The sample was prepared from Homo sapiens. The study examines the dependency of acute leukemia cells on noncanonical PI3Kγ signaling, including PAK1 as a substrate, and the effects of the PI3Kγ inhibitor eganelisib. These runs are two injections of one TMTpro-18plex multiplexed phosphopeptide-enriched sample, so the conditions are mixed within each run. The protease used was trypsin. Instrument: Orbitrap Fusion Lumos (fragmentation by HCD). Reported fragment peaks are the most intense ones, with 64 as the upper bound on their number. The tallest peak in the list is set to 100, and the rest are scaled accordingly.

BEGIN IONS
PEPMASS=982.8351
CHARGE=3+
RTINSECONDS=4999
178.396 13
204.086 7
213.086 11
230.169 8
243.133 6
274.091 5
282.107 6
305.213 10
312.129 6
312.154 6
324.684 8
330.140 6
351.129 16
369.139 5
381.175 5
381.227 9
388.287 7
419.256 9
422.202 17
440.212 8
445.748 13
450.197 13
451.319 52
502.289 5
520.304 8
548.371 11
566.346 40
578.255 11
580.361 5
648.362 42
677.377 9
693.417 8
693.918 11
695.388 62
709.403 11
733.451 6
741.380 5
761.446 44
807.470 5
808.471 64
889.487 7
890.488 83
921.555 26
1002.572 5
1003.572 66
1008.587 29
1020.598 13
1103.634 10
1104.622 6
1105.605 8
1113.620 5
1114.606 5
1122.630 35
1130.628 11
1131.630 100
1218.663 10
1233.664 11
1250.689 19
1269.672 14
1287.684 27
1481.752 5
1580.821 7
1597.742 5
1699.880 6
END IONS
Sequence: (tmtpro)-NTQIELQSS(ph)PDVQNSLLEDK(tmtpro) 98%
Modified residues: a TMTpro tag on the N-terminus, phosphorylation on S9 and a TMTpro tag on K20; Formula: C110[13C]14H207N28[15N]4O47P; Calculated monoisotopic mass: 2945.4880 Da; Intensity explained: 76%; Backbone bonds with an ion: 17 of 19; Protein's organism: Homo sapiens; Observed mass: 2945.483 Da
Assigned peaks:
b7 1131.630
b5 890.488
b6 1003.572
y4 808.471
y3 695.388
y1 451.319
b4 761.446
b3 648.362
y2 566.346
y7 1122.630
y6 1008.587
b9-H3PO4 1287.684
y5 921.555
y8 1250.689
y8-NH3 1233.664
internal PD 213.086
whole tag 305.213
a7 1103.634
b8 1218.663
y3-H2O 677.377
b1 419.256
b2 520.304
y7-NH3 1105.605
internal PDVQ 440.212
a4 733.451
internal QNS-H2O 312.129
internal PDV 312.154
y7-H2O 1104.622
internal QNS 330.140
internal IE 243.133
b7-H2O 1113.620
b11 1597.742
b2-H2O 502.289
b7-NH3 1114.606